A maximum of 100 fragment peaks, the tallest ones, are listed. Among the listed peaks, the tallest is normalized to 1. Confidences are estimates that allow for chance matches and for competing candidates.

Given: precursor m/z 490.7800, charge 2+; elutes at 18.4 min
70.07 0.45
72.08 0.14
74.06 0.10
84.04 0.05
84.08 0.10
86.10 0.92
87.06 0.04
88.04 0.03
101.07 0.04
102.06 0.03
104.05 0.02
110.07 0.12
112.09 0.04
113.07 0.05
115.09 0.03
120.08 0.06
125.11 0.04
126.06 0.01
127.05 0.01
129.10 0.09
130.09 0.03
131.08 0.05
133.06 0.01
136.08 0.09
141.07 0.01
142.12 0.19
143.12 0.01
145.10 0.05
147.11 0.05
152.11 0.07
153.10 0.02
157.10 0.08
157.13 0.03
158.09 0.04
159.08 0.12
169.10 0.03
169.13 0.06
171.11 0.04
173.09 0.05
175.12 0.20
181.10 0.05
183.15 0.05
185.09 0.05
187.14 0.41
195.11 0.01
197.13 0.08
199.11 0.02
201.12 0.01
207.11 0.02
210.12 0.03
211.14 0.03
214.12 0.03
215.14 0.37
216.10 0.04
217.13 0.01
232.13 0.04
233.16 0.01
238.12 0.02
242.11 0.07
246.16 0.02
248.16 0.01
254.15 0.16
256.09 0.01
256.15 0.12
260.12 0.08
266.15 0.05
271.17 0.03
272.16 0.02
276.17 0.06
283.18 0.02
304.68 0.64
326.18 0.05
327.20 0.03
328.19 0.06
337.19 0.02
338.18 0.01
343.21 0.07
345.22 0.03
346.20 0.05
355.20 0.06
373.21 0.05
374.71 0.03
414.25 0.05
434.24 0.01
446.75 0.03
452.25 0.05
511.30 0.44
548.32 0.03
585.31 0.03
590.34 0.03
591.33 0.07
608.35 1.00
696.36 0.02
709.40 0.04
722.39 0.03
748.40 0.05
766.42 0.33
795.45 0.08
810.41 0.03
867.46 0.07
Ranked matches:
- LTGTPPAPAR	99%
Theoretical neutral mass: 979.5451 Da
Precursor error: +0.4 ppm
Matched intensity: 72%
Residues whose order the peaks leave open: none
Peaks accounted for:
m/z 70.07: imm(P)
m/z 74.06: imm(T)
m/z 86.10: imm(L/I)
m/z 112.09: imm(R-NH3)
m/z 131.08: internal TG-CO
m/z 141.07: internal TG-H2O
m/z 158.09: y1-NH3
m/z 159.08: internal TG
m/z 169.10: internal PA
m/z 171.11: internal TP-CO
m/z 175.12: y1
m/z 181.10: internal TP-H2O
m/z 187.14: a2
m/z 195.11: internal PP
m/z 197.13: b2-H2O
m/z 199.11: internal TP
m/z 215.14: b2
m/z 242.11: internal TGT-H2O
m/z 246.16: y2
m/z 254.15: b3-H2O
m/z 256.15: y5++
m/z 260.12: internal TGT
m/z 266.15: internal PPA
m/z 272.16: b3
m/z 304.68: y6++
m/z 326.18: y3-NH3
m/z 337.19: internal PAPA
m/z 343.21: y3
m/z 345.22: a4
m/z 346.20: y7-H2O++
m/z 373.21: b4
m/z 374.71: y8-H2O++
m/z 414.25: y4
m/z 434.24: y9++
m/z 452.25: b5-H2O
m/z 511.30: y5
m/z 591.33: y6-NH3
m/z 608.35: y6
m/z 709.40: y7
m/z 748.40: y8-H2O
m/z 766.42: y8
m/z 867.46: y9

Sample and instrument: Species sampled: Myxococcus xanthus DK 1622. Sample conditions: strain: DK1622 derivative. Enzymatic digestion was performed using trypsin. Run on Q Exactive.